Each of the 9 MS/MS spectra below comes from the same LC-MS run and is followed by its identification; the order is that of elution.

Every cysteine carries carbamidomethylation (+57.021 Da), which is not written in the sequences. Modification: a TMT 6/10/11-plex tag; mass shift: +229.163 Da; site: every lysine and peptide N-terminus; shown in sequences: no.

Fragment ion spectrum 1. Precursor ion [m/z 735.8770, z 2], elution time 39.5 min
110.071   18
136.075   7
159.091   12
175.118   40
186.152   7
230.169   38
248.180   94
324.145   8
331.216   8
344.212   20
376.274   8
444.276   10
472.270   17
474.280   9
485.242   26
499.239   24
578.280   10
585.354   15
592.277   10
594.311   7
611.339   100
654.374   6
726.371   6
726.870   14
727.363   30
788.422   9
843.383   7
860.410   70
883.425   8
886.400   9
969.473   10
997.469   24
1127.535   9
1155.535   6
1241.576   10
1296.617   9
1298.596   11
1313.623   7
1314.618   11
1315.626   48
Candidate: NQLCDHWIR (prob. 0.99)
Mods: only the fixed ones | Formula: C61[13C]4H100N19[15N]O17S | Theoretical neutral mass: 1469.7401 Da | Matched intensity: 64%
What each peak is:
| m/z | ion |
|---|---|
| 110.07 | immonium H |
| 159.09 | immonium W |
| 175.12 | y_1 |
| 230.17 | tag ion |
| 324.15 | HW internal |
| 344.21 | b_1 |
| 444.28 | a_2 |
| 472.27 | b_2 |
| 474.28 | y_3 |
| 499.24 | b_6^2+ |
| 585.35 | b_3 |
| 592.28 | b_7^2+ |
| 594.31 | y_4-NH3 |
| 611.34 | y_4 |
| 726.37 | y_5 |
| 726.87 | prec-H2O^2+ |
| 727.36 | prec-NH3^2+ |
| 843.38 | b_5-NH3 |
| 860.41 | b_5 |
| 886.40 | y_6 |
| 969.47 | a_6 |
| 997.47 | b_6 |
| 1127.54 | y_8 |

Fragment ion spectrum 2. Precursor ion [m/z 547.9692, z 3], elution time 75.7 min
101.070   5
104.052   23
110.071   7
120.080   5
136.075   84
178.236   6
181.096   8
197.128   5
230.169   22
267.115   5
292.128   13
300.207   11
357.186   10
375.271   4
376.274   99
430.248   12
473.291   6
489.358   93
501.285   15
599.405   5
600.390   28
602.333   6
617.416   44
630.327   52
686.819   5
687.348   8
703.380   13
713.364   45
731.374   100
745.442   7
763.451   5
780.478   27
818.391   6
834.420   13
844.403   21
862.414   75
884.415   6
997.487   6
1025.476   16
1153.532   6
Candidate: AEAETMYQIK (prob. 0.99)
Mods: only the fixed ones | Formula: C67[13C]8H122N14[15N]2O22S | Theoretical neutral mass: 1640.8849 Da | Matched intensity: 90%
What each peak is:
| m/z | ion |
|---|---|
| 101.07 | immonium Q |
| 104.05 | immonium M |
| 136.08 | immonium Y |
| 230.17 | tag ion |
| 292.13 | YQ internal |
| 376.27 | y_1 |
| 430.25 | b_2 |
| 473.29 | a_3 |
| 489.36 | y_2 |
| 501.29 | b_3 |
| 599.41 | y_3-H2O |
| 600.39 | y_3-NH3 |
| 602.33 | a_4 |
| 617.42 | y_3 |
| 630.33 | b_4 |
| 703.38 | a_5 |
| 713.36 | b_5-H2O |
| 731.37 | b_5 |
| 763.45 | y_4-NH3 |
| 780.48 | y_4 |
| 834.42 | a_6 |
| 844.40 | b_6-H2O |
| 862.41 | b_6 |
| 997.49 | a_7 |
| 1025.48 | b_7 |
| 1153.53 | b_8 |

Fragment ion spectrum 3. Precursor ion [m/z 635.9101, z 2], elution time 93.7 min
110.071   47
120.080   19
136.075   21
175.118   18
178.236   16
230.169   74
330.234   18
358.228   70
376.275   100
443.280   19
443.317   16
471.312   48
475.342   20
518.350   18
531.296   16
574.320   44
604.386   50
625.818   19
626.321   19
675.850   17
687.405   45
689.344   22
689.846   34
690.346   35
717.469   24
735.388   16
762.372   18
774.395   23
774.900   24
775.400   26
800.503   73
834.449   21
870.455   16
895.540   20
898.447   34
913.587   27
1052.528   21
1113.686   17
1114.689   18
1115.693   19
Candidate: QLPVLDK (prob. 0.95)
Mods: only the fixed ones | Formula: C53[13C]8H105N11[15N]2O15 | Theoretical neutral mass: 1269.8062 Da | Matched intensity: 41%
What each peak is:
| m/z | ion |
|---|---|
| 230.17 | tag ion |
| 330.23 | a_1 |
| 358.23 | b_1 |
| 376.28 | y_1 |
| 443.32 | a_2 |
| 471.31 | b_2 |
| 604.39 | y_3 |
| 800.50 | y_5 |
| 895.54 | b_6 |
| 913.59 | y_6 |

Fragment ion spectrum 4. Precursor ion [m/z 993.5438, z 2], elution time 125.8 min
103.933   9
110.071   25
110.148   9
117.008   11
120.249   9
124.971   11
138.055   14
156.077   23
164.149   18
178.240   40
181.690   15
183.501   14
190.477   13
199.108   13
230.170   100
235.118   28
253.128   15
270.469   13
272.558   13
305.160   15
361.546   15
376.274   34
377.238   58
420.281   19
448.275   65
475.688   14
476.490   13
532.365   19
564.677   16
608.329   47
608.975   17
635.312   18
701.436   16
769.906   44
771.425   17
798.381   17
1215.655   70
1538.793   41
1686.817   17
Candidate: FAPPEPPESWSGVK (prob. 0.90)
Mods: only the fixed ones | Formula: C88[13C]8H142N18[15N]2O25 | Theoretical neutral mass: 1985.0664 Da | Matched intensity: 53%
What each peak is:
| m/z | ion |
|---|---|
| 230.17 | tag ion |
| 376.27 | y_1 |
| 377.24 | b_1 |
| 420.28 | a_2 |
| 448.28 | b_2 |
| 532.37 | y_3 |
| 608.33 | y_9^2+ |
| 769.91 | y_12^2+ |
| 771.43 | b_5 |
| 1215.66 | y_9 |
| 1538.79 | y_12 |

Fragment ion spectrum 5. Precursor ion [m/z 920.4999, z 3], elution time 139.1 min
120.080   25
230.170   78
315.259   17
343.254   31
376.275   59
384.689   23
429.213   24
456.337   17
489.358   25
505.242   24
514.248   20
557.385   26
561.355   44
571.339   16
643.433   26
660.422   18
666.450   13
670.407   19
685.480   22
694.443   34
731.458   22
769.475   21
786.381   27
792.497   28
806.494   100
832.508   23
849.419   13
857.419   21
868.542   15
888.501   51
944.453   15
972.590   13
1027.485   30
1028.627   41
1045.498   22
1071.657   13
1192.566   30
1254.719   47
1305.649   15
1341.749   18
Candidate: DEGPSAASTFIISPEPVTAVGQK (prob. 0.99)
Mods: only the fixed ones | Formula: C117[13C]8H201N27[15N]2O40 | Theoretical neutral mass: 2758.4795 Da | Matched intensity: 47%
What each peak is:
| m/z | ion |
|---|---|
| 120.08 | immonium F |
| 230.17 | tag ion |
| 376.28 | y_1 |
| 561.36 | y_3 |
| 660.42 | y_4 |
| 731.46 | y_5 |
| 786.38 | b_6 |
| 832.51 | y_6 |
| 857.42 | b_7 |
| 944.45 | b_8 |
| 1027.49 | b_9-H2O |
| 1028.63 | y_8 |
| 1045.50 | b_9 |
| 1192.57 | b_10 |
| 1254.72 | y_10 |
| 1305.65 | b_11 |
| 1341.75 | y_11 |

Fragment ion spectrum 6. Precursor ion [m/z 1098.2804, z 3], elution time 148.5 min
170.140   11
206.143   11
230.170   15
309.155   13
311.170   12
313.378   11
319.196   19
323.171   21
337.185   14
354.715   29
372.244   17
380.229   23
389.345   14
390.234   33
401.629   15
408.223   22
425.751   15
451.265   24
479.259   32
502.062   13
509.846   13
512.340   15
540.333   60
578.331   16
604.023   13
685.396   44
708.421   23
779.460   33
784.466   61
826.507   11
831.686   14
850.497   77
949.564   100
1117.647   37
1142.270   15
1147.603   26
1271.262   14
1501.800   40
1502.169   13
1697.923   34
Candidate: AAPAPAAAVPAPGPGVAPVPTGVFTDVPVSNIR (prob. 0.90)
Mods: only the fixed ones | Formula: C148[13C]4H243N38[15N]O42 | Theoretical neutral mass: 3291.8182 Da | Matched intensity: 68%
What each peak is:
| m/z | ion |
|---|---|
| 230.17 | tag ion |
| 309.16 | PGPG internal |
| 311.17 | APAA internal |
| 323.17 | PAPG internal |
| 337.19 | APAP internal |
| 372.24 | b_2 |
| 408.22 | PAPAA internal |
| 479.26 | PAPAAA internal |
| 512.34 | a_4 |
| 540.33 | b_4 |
| 685.40 | y_6 |
| 708.42 | b_6 |
| 779.46 | b_7 |
| 784.47 | y_7 |
| 850.50 | b_8 |
| 949.56 | b_9 |
| 1117.65 | b_11 |
| 1147.60 | y_10 |
| 1501.80 | y_14 |
| 1697.92 | y_16 |

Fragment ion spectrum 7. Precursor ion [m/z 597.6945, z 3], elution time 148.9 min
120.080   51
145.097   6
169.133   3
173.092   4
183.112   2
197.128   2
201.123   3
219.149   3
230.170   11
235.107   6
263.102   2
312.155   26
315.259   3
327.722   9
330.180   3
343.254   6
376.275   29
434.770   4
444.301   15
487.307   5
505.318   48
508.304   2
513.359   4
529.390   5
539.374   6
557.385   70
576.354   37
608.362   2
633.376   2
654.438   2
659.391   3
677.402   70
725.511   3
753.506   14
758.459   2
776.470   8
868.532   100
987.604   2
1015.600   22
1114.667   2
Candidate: ITLPVDFVTAEK (prob. 0.99)
Mods: only the fixed ones | Formula: C78[13C]8H141N15[15N]2O23 | Theoretical neutral mass: 1790.0595 Da | Matched intensity: 95%
What each peak is:
| m/z | ion |
|---|---|
| 120.08 | immonium F |
| 145.10 | TA-CO internal |
| 169.13 | PV-CO internal |
| 173.09 | TA internal |
| 183.11 | VT-H2O internal |
| 197.13 | PV internal |
| 201.12 | VT internal |
| 230.17 | tag ion |
| 235.11 | DF-CO internal |
| 263.10 | DF internal |
| 312.16 | PVD internal |
| 315.26 | a_1 |
| 343.25 | b_1 |
| 376.28 | y_1 |
| 444.30 | b_2 |
| 487.31 | y_2-H2O |
| 505.32 | y_2 |
| 529.39 | a_3 |
| 539.37 | b_3-H2O |
| 557.39 | b_3 |
| 576.35 | y_3 |
| 654.44 | b_4 |
| 659.39 | y_4-H2O |
| 677.40 | y_4 |
| 725.51 | a_5 |
| 753.51 | b_5 |
| 758.46 | y_5-H2O |
| 776.47 | y_5 |
| 868.53 | b_6 |
| 987.60 | a_7 |
| 1015.60 | b_7 |
| 1114.67 | b_8 |

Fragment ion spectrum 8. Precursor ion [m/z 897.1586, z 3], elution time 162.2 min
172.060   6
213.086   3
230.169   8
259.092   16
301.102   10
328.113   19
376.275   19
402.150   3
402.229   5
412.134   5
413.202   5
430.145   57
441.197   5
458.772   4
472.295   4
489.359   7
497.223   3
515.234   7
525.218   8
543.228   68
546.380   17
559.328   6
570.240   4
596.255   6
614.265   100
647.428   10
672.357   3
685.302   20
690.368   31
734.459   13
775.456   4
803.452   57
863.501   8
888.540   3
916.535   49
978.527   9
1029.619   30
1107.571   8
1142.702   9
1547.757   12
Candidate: ELSMIILLPDDIEDESTGLK (prob. 0.99)
Mods: only the fixed ones | Formula: C113[13C]8H203N23[15N]2O40S | Theoretical neutral mass: 2688.4549 Da | Matched intensity: 51%
What each peak is:
| m/z | ion |
|---|---|
| 213.09 | PD internal |
| 230.17 | tag ion |
| 328.11 | PDD internal |
| 376.28 | y_1 |
| 441.20 | LPDD internal |
| 472.30 | b_2 |
| 489.36 | y_2 |
| 546.38 | y_3 |
| 559.33 | b_3 |
| 570.24 | PDDIE internal |
| 647.43 | y_4 |
| 672.36 | b_4-H2O |
| 690.37 | b_4 |
| 734.46 | y_5 |
| 775.46 | a_5 |
| 803.45 | b_5 |
| 863.50 | y_6 |
| 888.54 | a_6 |
| 916.54 | b_6 |
| 978.53 | y_7 |
| 1029.62 | b_7 |
| 1107.57 | y_8 |
| 1142.70 | b_8 |
| 1547.76 | y_12 |

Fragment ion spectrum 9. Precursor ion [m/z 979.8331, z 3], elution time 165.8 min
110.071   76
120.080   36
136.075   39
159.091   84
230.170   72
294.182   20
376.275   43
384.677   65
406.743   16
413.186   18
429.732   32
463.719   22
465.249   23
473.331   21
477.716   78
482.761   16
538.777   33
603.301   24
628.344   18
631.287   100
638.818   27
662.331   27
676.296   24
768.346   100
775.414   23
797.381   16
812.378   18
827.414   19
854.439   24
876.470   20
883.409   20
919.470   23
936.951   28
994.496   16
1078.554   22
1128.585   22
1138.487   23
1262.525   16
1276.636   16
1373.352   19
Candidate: DGPYITAEEAVAVYTTTVHWLESR (prob. 0.90)
Mods: only the fixed ones | Formula: C130[13C]4H202N31[15N]O42 | Theoretical neutral mass: 2936.4759 Da | Matched intensity: 30%
What each peak is:
| m/z | ion |
|---|---|
| 110.07 | immonium H |
| 136.08 | immonium Y |
| 159.09 | immonium W |
| 230.17 | tag ion |
| 662.33 | b_4 |
| 775.41 | b_5 |
| 827.41 | y_6 |
| 876.47 | b_6 |
| 1128.59 | y_9 |
| 1276.64 | b_10 |

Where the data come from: The sample was prepared from Felis catus. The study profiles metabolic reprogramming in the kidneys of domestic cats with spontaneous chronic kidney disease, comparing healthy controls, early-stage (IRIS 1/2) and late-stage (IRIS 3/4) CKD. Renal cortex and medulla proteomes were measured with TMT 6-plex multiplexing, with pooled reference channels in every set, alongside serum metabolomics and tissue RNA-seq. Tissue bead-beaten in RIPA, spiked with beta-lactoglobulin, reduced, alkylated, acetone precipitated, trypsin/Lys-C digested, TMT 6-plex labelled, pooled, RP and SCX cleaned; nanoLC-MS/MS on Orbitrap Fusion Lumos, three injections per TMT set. Sample conditions: material: kidney cortex. Enzyme used for proteolysis: trypsin. Spectrometer: Orbitrap Fusion Lumos.